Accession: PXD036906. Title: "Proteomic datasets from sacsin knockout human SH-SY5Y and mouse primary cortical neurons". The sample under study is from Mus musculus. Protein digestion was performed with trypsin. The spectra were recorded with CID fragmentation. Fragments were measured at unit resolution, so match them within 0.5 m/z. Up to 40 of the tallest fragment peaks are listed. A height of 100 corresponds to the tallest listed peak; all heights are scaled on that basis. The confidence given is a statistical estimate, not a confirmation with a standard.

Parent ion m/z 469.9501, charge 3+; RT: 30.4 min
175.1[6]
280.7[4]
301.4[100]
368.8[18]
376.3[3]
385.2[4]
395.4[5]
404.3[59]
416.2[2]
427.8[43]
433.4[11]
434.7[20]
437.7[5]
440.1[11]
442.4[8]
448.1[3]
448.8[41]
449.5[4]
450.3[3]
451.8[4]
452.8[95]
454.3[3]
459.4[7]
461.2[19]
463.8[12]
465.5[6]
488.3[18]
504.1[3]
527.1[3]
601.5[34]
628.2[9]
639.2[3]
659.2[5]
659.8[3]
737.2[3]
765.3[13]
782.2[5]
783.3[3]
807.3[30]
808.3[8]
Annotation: 301.4 b1, 452.8 b8^2+, 404.3 b7^2+, 601.5 y4, 807.3 b7, 368.8 b6^2+, 488.3 b9^2+, 433.4 y2, 808.3 b7 iso1, 395.4 b7-18^2+, 376.3 y1, 416.2 y2-17
Assignment: (+229.16)-APPSGPAPAGK(+229.16)
Confidence: 99%
Mods: a TMT 6/10/11-plex tag on the N-terminus and a TMT 6/10/11-plex tag on K11; Molecular formula: C58[13C]8H108N14[15N]2O17; Theoretical neutral mass: 1406.8287 Da; Explained intensity: 60%; Bond coverage: 6 of 10; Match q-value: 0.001; From protein: Coiled-coil and C2 domain-containing protein 1A (Cc2d1a, Q8K1A6); Position in protein: 463-473; Protein's organism: Mus musculus; Measured neutral mass: 1406.828 Da